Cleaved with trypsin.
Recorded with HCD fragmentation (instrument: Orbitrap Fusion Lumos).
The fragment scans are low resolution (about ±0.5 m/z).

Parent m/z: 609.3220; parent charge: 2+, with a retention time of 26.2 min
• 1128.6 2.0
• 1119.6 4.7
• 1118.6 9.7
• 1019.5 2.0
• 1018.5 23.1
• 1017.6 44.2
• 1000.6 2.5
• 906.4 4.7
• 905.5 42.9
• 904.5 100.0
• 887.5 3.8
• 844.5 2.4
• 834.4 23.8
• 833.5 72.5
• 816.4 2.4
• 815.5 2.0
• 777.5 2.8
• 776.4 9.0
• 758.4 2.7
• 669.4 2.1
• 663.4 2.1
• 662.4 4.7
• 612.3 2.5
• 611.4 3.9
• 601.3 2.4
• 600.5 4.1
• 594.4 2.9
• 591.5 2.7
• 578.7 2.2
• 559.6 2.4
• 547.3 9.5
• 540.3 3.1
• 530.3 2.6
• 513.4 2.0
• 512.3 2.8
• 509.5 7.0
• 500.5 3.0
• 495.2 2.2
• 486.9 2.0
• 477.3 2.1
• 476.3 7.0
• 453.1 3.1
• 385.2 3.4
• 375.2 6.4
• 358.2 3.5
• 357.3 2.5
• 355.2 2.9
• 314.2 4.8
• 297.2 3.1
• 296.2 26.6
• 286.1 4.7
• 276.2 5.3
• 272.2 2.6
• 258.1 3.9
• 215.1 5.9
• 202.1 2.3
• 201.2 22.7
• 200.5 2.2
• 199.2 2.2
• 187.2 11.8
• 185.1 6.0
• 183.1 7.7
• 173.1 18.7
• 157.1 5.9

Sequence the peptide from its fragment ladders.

The neutral mass of the precursor (m/z 609.3220, 2+) is 1216.629 Da.

y ladder as read from the C-terminus, with water plus a proton (19.018) as the base:
y2 276.2: +257.2 = a gap, perhaps A + W, or E + K/Q, or R + T
y3 375.2: +99.0 = V
y4 476.3: +101.1 = T
y5 547.3: +71.0 = A
y6 662.4: +115.1 = D
y7 776.4: +114.0 = N
y8 833.5: +57.1 = G
y9 904.5: +71.0 = A
y10 1017.6: +113.1 = L/I
y11 1118.6: +101.0 = T
End of the y ladder to MH+: 99.0 = V

From a start of one proton (1.007), the b ions read from the N-terminal end:
b2 201.2: +200.2 = a gap, perhaps A + E, or C + P, or L/I + S, or T + V
b3 314.2: +113.0 = L/I
b4 385.2: +71.0 = A

Putting the steps together: VTLAGNDATV<257.2>. This is not a full sequence. Read L as L or I.

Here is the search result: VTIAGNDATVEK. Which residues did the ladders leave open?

257.2 = EK (calculated 257.138)
Total: 1216.630 Da calculated, 1216.629 Da from the precursor.

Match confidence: 0.99
Assignments: 276.2: y2 +EK, 375.2: y3 +V, 476.3: y4 +T, 547.3: y5 +A, 662.4: y6 +D, 776.4: y7 +N, 833.5: y8 +G, 904.5: y9 +A, 1017.6: y10 +I, 1118.6: y11 +T, 201.2: b2 +VT, 314.2: b3 +I, 385.2: b4 +A, 258.1: y2-H2O, 358.2: y3-NH3, 530.3: y5-NH3, 758.4: y7-H2O, 816.4: y8-NH3, 887.5: y9-NH3, 1000.6: y10-NH3, 183.1: b2-H2O, 296.2: b3-H2O, 173.1: a2, 477.3: y4 iso1, 663.4: y6 iso1, 777.5: y7 iso1, 834.4: y8 iso1, 905.5: y9 iso1, 1018.5: y10 iso1, 1119.6: y11 iso1